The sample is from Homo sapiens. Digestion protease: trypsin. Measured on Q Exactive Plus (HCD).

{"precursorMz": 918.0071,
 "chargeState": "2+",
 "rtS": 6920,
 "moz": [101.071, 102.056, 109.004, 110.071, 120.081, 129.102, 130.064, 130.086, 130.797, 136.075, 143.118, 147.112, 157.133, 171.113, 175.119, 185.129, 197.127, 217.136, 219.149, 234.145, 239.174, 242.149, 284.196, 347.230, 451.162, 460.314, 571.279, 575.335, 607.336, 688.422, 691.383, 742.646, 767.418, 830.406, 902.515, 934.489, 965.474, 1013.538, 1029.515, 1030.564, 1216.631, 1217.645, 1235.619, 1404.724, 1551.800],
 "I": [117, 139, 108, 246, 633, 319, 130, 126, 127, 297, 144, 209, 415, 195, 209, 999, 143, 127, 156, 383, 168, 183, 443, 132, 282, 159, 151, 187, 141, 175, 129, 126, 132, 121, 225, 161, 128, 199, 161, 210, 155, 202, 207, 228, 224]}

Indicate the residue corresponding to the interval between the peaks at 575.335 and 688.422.
The observed gap, 113.087, agrees with the residue mass of leucine or isoleucine (L/I), 113.084.

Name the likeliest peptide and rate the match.
ALVFSTWQDVLDIISK (very strong, 99%)

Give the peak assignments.
y1 147.11; y2 234.15; y3 347.23; y4 460.31; y5 575.34; y6 688.42; y8 902.52; y9 1030.56; y12 1404.72; y13 1551.80; b2 185.13; b3 284.20; y1-H2O 129.10; y1-NH3 130.09; y9-NH3 1013.54; a2 157.13; imm. Q 101.07; imm. F 120.08

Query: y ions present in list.
y1, y2, y3, y4, y5, y6, y8, y9, y12 and y13.